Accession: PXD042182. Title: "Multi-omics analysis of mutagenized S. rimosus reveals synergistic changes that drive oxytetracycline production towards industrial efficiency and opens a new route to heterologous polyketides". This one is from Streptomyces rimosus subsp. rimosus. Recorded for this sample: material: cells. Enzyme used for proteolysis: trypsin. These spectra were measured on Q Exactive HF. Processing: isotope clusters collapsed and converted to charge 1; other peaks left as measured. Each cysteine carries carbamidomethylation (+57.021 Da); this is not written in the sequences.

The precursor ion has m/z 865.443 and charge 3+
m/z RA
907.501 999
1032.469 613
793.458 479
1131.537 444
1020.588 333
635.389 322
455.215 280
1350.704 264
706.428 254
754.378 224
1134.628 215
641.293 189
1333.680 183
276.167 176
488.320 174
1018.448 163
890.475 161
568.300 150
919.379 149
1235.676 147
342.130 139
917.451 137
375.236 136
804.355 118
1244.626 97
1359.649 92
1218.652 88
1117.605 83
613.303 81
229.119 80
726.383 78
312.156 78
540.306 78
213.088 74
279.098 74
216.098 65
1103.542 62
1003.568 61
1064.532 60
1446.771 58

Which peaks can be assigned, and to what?
276.167  y2 +TR
375.236  y3 +V
488.320  y4 +L
635.389  y5 +F
706.428  y6 +A
793.458  y7 +S
907.501  y8 +N
1020.588  y9 +L
1134.628  y10 +N
1235.676  y11 +T
1350.704  y12 +D
455.215  b4
568.300  b5 +L
754.378  b6 +W
1032.469  b8 +YD
1131.537  b9 +V
1244.626  b10 +I
1359.649  b11 +D
890.475  y8-NH3
1003.568  y9-NH3
1117.605  y10-NH3
1218.652  y11-NH3
1333.680  y12-NH3
1446.771  y13-NH3
540.306  a5
726.383  a6
1103.542  a9
213.088  int PD
216.098  int TN
229.119  int ID
279.098  int YD
342.130  int PDE
641.293  int PDELW
804.355  int PDELWY

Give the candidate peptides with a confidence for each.
IPDELWYDVIDTNLNSAFLVTR
ID confidence: very strong
Other contenders: none

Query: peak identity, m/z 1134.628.
The peak at m/z 1134.628 is y10: the last 10 residues (NLNSAFLVTR), charge 1+.

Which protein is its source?
Ketoacyl reductase (actIII1, A0ABY3YSU2), residues 103 to 124.